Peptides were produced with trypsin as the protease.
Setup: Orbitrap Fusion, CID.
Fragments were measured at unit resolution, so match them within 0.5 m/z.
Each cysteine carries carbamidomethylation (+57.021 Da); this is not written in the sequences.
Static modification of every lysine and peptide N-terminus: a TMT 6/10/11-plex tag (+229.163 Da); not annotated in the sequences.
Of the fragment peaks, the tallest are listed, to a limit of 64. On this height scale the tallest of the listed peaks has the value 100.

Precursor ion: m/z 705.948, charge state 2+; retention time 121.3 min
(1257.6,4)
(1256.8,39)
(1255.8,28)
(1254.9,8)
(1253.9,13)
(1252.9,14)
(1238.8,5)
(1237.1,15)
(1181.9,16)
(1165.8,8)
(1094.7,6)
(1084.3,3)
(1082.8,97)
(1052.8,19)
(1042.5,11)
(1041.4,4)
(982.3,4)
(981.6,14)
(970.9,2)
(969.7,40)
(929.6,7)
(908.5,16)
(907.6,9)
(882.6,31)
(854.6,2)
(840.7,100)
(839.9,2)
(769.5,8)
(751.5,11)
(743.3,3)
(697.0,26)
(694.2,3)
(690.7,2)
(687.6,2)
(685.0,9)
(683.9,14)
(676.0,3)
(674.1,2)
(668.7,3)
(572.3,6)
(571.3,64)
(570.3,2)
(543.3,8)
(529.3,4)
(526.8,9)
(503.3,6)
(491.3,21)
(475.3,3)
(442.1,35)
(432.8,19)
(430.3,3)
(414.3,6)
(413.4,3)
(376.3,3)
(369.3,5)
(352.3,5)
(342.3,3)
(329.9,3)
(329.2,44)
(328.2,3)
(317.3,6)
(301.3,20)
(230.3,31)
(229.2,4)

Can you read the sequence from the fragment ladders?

The precursor ion at m/z 705.948 carries charge 2+, so its neutral mass is 1409.881 Da.

y ions, from the C-terminus, starting at water plus a proton (19.018):
y 430.3: +411.3 = residues left unassigned
y 529.3: +99.0 = V
y 840.7: +311.4 = residues left unassigned
y 969.7: +129.0 = E
y 1082.8: +113.1 = L/I
From: last y ion; to: whole peptide (MH+); difference: 328.1 = V with the terminal +229.16

b ions in order from the N-terminus, measured from a proton (1.007):
b1 329.2: +328.2 = V with the terminal +229.16
b2 442.1: +112.9 = L/I
b3 571.3: +129.2 = E
b4 668.7: +97.4 = P
b5 769.5: +100.8 = T
b6 882.6: +113.1 = L/I
b7 981.6: +99.0 = V
b8 1052.8: +71.2 = A
b9 1165.8: +113.0 = L/I
b10 1237.1: +71.3 = A
Spacing between the final b ion and MH+ minus water: 155.8 = R

The sequence assigned to this spectrum is VIEPTLVALAR, and its computed mass is 1409.881 Da. These steps cannot tell L from I.

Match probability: 0.99
Fragment annotation: 229.2 y2-NH3; 301.3 a1; 329.2 b1; 342.3 y3-NH3; 413.4 y4-NH3; 414.3 a2; 430.3 y4; 442.1 b2; 529.3 y5; 543.3 a3; 571.3 b3; 572.3 b3 isotope; 668.7 b4; 697.0 prec-H2O++; 751.5 b5-H2O; 769.5 b5; 840.7 y8; 854.6 a6; 882.6 b6; 969.7 y9; 981.6 b7; 1052.8 b8; 1082.8 y10; 1165.8 b9; 1237.1 b10